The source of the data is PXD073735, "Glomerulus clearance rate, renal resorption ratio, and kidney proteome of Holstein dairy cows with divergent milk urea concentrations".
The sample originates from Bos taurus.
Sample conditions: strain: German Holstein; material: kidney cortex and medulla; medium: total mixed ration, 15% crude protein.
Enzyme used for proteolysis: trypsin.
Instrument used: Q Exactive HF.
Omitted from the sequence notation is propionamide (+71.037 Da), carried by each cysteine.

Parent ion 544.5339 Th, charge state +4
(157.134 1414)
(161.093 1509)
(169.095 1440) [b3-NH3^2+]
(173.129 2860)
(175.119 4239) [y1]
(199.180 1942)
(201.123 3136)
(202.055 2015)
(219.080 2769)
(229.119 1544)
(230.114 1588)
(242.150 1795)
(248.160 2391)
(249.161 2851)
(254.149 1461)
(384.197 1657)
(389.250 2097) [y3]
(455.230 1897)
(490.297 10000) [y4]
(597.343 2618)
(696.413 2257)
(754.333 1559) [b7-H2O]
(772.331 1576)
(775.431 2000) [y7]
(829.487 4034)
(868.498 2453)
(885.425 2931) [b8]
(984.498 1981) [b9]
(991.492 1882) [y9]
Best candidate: KQPESDSLVVTSEDGITTIR, probability 90%
Modifications: none; Formula: C91H155N25O36; Matched intensity: 39%; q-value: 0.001; Protein match: Enoyl-CoA delta isomerase 2 (ECI2, A0AAA9TZC7); Residues: 134-153; Precursor neutral mass: 2174.106 Da; Residues whose order the peaks leave open: K1-L8, V10-T11, S12-E13, D14-I16, T18-I19